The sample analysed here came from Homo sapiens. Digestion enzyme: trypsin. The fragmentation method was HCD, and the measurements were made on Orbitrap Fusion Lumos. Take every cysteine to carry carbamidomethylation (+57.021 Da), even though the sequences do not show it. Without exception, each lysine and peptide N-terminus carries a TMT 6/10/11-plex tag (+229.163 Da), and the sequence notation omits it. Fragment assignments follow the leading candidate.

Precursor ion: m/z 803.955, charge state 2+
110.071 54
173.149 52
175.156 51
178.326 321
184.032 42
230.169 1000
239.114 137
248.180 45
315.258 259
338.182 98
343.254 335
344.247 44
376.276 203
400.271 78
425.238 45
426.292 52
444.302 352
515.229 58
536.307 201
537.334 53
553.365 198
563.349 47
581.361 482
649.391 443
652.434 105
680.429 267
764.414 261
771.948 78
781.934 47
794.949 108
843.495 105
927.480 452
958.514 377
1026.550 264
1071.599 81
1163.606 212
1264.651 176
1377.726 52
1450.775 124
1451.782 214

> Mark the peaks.
| m/z | ion |
|---|---|
| 376.276 | y1 +K |
| 536.307 | y2 +C |
| 649.391 | y3 +L |
| 764.414 | y4 +D |
| 927.480 | y5 +Y |
| 1026.550 | y6 +V |
| 1163.606 | y7 +H |
| 1264.651 | y8 +T |
| 343.254 | b1 +L |
| 444.302 | b2 +T |
| 581.361 | b3 +H |
| 680.429 | b4 +V |
| 843.495 | b5 +Y |
| 958.514 | b6 +D |
| 1071.599 | b7 +L |
| 426.292 | b2-H2O |
| 563.349 | b3-H2O |
| 315.258 | a1 |
| 553.365 | a3 |
| 652.434 | a4 |
| 794.949 | p-H2O^2+ |
| 239.114 | int. TH |
| 338.182 | int. THV |
| 110.071 | H immonium |
| 230.169 | whole tag |

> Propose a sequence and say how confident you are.
LTHVYDLCK (prob. 99%)